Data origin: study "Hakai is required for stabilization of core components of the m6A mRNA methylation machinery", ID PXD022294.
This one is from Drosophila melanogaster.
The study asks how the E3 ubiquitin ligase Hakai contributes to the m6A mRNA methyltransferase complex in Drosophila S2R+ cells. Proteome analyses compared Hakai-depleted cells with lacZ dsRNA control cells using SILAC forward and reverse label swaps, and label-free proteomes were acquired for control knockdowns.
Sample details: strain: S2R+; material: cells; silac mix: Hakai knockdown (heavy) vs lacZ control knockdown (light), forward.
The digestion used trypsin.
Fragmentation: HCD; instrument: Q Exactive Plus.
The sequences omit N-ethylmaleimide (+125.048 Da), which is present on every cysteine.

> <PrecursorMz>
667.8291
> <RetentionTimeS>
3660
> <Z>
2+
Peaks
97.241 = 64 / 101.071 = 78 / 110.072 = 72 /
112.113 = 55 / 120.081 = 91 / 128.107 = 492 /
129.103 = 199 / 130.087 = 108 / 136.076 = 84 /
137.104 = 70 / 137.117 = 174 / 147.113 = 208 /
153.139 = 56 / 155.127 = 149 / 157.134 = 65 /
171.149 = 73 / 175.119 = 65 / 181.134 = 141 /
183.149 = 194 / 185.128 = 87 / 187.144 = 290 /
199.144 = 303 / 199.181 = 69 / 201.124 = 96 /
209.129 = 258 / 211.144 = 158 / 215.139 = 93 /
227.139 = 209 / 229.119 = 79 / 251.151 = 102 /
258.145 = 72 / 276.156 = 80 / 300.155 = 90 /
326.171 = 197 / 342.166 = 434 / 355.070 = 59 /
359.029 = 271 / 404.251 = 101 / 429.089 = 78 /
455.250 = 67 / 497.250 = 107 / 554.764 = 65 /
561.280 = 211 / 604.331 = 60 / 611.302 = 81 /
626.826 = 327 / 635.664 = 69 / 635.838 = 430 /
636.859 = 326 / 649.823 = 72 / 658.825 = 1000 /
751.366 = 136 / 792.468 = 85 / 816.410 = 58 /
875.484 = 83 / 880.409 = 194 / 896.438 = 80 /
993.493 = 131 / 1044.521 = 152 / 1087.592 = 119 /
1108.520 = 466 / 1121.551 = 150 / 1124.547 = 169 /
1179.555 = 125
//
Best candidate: [Acetyl]-IADLEM[Oxidation]AEKEK
Assignment confidence: medium
Runners-up: none found
Labelled peaks:
ion	m/z
precursor-H2O 2+	658.825
a1	128.107
y9	1108.520
b3	342.166
a2	199.144
b2-H2O	209.129
b2	227.139
y1	147.113
y1-H2O	129.103
y7	880.409
b10-CH4SO	1124.547
y9-CH4SO	1044.521
y6	751.366
y8	993.493
y10	1179.555
y1-NH3	130.087
y8 2+	497.250
y3	404.251
internal DL-CO	201.124
internal ADL	300.155
y2	276.156
internal DL	229.119
y2-H2O	258.145
b4	455.250
y9 2+	554.764
y5	604.331
y7-CH4SO	816.410